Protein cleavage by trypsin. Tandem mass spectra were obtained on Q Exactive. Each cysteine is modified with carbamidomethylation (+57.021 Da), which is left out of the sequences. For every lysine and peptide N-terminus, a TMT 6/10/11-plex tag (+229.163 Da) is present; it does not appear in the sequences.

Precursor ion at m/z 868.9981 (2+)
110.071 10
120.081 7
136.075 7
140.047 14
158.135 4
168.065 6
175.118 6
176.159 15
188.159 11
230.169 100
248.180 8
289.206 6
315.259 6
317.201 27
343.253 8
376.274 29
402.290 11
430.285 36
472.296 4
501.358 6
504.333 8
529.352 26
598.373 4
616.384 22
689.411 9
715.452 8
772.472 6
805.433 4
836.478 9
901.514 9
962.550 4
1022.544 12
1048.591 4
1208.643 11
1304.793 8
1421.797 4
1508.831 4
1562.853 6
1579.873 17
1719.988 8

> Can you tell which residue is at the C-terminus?
K, lysine.

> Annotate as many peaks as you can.
tag ion at 230.169, b2+ at 430.285, y1+ at 376.274, b1+ at 317.201, b3+ at 529.352, b4+ at 616.384, y7+ at 1022.544, y9+ at 1208.643, a2+ at 402.290, y5+ at 836.478, y4+ at 689.411, b7+ at 901.514, y2+ at 504.333, b5+ at 715.452, F immonium at 120.081, a3+ at 501.358, a1+ at 289.206, b6+ at 772.472, b4-H2O+ at 598.373, b8+ at 1048.591

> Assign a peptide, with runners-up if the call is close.
SLVSVGEFANQK
ID confidence: firm